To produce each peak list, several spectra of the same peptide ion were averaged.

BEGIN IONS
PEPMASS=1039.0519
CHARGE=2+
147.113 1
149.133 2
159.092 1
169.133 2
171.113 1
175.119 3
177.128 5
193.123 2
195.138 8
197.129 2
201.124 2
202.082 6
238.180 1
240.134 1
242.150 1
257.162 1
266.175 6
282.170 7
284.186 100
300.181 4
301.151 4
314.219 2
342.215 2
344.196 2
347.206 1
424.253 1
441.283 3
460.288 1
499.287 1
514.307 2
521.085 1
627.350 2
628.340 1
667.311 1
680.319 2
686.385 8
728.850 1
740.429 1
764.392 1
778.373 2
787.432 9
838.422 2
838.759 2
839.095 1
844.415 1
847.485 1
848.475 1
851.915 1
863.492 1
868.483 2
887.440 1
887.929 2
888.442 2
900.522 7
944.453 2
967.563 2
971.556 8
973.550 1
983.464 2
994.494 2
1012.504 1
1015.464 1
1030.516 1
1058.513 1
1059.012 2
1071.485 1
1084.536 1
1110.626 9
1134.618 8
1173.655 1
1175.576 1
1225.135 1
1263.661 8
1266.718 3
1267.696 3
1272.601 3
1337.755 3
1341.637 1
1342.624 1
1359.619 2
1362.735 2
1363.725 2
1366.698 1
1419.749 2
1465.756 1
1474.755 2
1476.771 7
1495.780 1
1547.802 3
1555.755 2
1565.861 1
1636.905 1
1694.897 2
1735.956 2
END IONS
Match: VSPVFAGGVEYAITPEIATR
Match probability: 99%
Modified residues: none
Theoretical neutral mass: 2076.0892 Da
Backbone bonds with an ion: 13 of 19
Taxon: Escherichia coli
Residues whose order the peaks leave open: V1-F5, P15-E16, A18-T19
Peak assignments:
y1 +R: 175.12
y3 +AT: 347.21
y4 +I: 460.29
y6 +PE: 686.39
y7 +T: 787.43
y8 +I: 900.52
y9 +A: 971.56
y10 +Y: 1134.62
y11 +E: 1263.66
y12 +V: 1362.74
y13 +G: 1419.75
y14 +G: 1476.77
y15 +A: 1547.80
int. PVF: 344.20
y12 isotope: 1363.73

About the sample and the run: Sample origin: Escherichia coli. Fragmentation mode: HCD.